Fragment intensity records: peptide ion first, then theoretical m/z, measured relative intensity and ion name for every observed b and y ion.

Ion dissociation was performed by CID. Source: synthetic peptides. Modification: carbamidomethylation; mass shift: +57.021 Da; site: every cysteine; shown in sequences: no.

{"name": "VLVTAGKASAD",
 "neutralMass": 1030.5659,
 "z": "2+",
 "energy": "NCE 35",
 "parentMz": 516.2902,
 "mzs": [205.082,213.160,292.114,312.228,360.680,363.151,370.737,410.214,413.276,414.253,449.771,466.756,484.313,491.246,541.334,548.267,619.305,669.429,720.352,740.466,819.421,827.499,898.536,932.505],
 "intensities": [9,50,2,31,2,14,6,29,22,11,100,37,73,12,7,97,33,12,95,7,86,25,23,2],
 "annotation": ["y2","b2","y3","b3","y8^2+","y4","b8^2+","y9^2+","b4","b9^2+","b10^2+","y10^2+","b5","y5","b6","y6","y7","b7","y8","b8","y9","b9","b10","y10"]}

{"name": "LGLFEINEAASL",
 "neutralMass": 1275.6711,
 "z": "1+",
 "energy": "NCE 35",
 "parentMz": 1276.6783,
 "mzs": [560.308,604.294,673.392,717.378,787.435,846.420,916.477,987.515,993.489,1058.552,1106.573,1145.584,1163.594],
 "intensities": [7,2,15,3,9,3,22,48,3,100,2,68,4],
 "annotation": ["b5","y6","b6","y7","b7","y8","b8","b9","y9","b10","y10","b11","y11"]}

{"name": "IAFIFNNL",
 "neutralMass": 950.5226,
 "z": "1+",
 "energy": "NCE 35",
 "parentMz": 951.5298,
 "mzs": [332.197,360.188,445.281,507.256,592.349,620.340,706.392,767.409,820.435,838.446],
 "intensities": [14,8,26,35,32,33,34,42,100,91],
 "annotation": ["b3","y3","b4","y4","b5","y5","b6","y6","b7","y7"]}

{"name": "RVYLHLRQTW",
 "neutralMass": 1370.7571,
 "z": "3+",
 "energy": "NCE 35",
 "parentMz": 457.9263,
 "mzs": [205.097,256.177,295.656,306.145,391.737,419.240,420.727,434.203,469.788,532.324,533.817,558.801,584.341,590.305,608.335,669.383,703.389,782.467,840.448],
 "intensities": [13,2,2,3,9,15,30,3,24,95,36,2,100,40,3,14,71,2,7],
 "annotation": ["y1","b2","y4^2+","y2","b6^2+","b3","y6^2+","y3","b7^2+","b4","b8^2+","y8^2+","b9^2+","y4","y9^2+","b5","y5","b6","y6"]}

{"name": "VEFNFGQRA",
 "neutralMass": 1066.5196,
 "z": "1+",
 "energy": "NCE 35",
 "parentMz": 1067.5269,
 "mzs": [374.215,431.236,490.230,578.305,637.298,692.347,694.320,822.378,839.416,978.479],
 "intensities": [2,1,2,4,4,3,1,9,100,18],
 "annotation": ["y3","y4","b4","y5","b5","y6","b6","b7","y7","b8"]}

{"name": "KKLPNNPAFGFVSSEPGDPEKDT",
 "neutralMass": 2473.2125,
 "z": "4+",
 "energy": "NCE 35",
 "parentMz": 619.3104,
 "mzs": [235.092,295.145,370.281,429.696,432.259,438.584,467.594,505.793,534.303,537.733,539.619,571.970,581.377,589.283,607.838,657.372,695.420,700.888,704.310,744.404,747.383,761.331,785.725,792.473,808.925,841.881,858.384,885.962,943.476,1056.523],
 "intensities": [1,4,3,34,5,8,7,2,21,1,8,5,2,9,13,16,2,22,3,13,20,1,7,2,100,3,18,3,16,5],
 "annotation": ["y2","y5^2+","b3","y8^2+","b8^2+","b12^3+","b13^3+","b9^2+","b10^2+","y10^2+","b15^3+","b16^3+","b5","y5","b11^2+","b12^2+","b6","b13^2+","y6","b14^2+","b21^3+","y7","b22^3+","b7","b15^2+","y16^2+","y8","b17^2+","b18^2+","b20^2+"]}

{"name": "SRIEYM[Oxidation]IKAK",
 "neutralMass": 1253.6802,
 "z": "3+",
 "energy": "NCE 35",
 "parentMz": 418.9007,
 "mzs": [147.113,218.150,230.168,243.637,244.140,303.686,325.169,346.245,357.224,385.217,398.687,459.329,486.267,506.281,554.795,606.364,649.330,796.366,909.450],
 "intensities": [5,15,10,5,10,15,10,25,15,60,30,80,100,10,40,25,55,10,10],
 "annotation": ["y1","y2","y4^2+","b4^2+","b2","y5^2+","b5^2+","y3","b3","y6^2+","b6^2+","y4","b4","y8^2+","b9^2+","y5","b5","b6","b7"]}